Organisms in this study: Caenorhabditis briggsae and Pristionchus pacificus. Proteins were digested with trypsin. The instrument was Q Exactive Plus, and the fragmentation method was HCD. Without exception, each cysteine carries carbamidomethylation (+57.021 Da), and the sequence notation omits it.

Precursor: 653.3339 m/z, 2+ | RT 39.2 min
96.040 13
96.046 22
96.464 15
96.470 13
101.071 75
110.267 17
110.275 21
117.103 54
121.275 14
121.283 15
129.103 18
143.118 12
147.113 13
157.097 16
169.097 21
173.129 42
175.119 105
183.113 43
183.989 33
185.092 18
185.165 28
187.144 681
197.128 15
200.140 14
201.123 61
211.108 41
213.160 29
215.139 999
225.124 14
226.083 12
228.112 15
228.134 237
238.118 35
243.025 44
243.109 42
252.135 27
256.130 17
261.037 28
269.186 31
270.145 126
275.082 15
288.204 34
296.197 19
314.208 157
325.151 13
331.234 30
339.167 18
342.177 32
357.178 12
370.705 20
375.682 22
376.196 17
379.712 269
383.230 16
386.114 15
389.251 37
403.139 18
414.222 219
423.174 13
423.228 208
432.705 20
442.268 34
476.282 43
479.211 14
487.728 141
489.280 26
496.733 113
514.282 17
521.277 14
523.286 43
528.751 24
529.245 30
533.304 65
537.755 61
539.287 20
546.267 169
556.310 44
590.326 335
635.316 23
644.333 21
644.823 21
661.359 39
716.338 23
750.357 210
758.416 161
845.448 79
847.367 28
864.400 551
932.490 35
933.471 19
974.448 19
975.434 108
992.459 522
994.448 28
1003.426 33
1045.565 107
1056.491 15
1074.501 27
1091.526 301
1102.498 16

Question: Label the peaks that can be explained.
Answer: b2 215.139; a2 187.144; y8 864.400; y9 992.459; y6 590.326; y10 1091.526; internal VQ 228.134; y7 750.357; y10^2 546.267; b3 314.208; y9-H2O^2 487.728; y9^2 496.733; y9-NH3 975.434; y1 175.119; Q immonium 101.071; y5 533.304; y10-NH3^2 537.755; b5 556.310; y4 476.282; internal QN 243.109; y3 389.251; b4 442.268; y2 288.204; internal VQN 342.177; internal LV 213.160; y8-NH3 847.367; internal LV-CO 185.165; y10-NH3 1074.501; b6 716.338; y7^2 375.682; p-H2O^2 644.333; p-NH3^2 644.823; b5-NH3 539.287; y8^2 432.705; y9-H2O 974.448; b3-H2O 296.197; internal QNC 403.139; internal NC 275.082; b2-H2O 197.128; internal VQ-CO 200.140

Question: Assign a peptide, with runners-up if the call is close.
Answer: TLVQNCGGSTIR
Conf.: 99%